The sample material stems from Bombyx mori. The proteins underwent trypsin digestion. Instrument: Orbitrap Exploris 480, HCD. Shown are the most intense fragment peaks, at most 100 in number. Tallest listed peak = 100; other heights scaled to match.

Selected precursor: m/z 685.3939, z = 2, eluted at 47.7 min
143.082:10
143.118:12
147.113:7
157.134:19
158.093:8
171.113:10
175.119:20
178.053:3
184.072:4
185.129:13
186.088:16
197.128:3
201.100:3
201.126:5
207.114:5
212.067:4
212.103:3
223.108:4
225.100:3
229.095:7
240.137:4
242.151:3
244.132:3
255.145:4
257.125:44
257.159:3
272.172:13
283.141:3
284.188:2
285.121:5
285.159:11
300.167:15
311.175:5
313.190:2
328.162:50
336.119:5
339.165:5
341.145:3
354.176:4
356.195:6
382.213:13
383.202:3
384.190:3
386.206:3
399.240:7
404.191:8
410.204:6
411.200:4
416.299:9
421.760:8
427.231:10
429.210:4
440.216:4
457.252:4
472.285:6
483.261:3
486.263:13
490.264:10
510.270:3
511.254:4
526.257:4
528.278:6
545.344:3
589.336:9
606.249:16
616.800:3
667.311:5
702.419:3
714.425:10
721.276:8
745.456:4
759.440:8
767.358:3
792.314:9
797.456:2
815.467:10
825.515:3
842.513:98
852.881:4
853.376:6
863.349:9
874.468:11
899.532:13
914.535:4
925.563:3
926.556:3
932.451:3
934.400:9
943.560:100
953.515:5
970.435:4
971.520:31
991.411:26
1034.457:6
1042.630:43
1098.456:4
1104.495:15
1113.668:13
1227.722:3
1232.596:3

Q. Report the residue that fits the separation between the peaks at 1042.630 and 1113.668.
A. Spacing 71.038 -> alanine (A), residue mass 71.037.

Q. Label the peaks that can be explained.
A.
147.113 → y1
416.299 → y3
545.344 → y4
745.456 → y6
842.513 → y7
421.760 → y7++
943.560 → y8
472.285 → y8++
1042.630 → y9
1113.668 → y10
143.082 → b2
257.125 → b3
328.162 → b4
427.231 → b5
528.278 → b6
410.204 → b5-NH3
510.270 → b6-H2O
511.254 → b6-NH3
300.167 → a4
143.118 → int(AV-CO)
158.093 → int(AN-CO)
171.113 → int(AV)
186.088 → int(AN)
201.126 → int(VT)
285.159 → int(NAV)
356.195 → int(ANAV)
386.206 → int(NAVT)

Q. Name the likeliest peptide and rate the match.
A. AANAVTPTVELRK, probability 99%

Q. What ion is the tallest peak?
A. The peak at m/z 943.560 comes from y8, that is, the last 8 residues (TPTVELRK), charge 1+.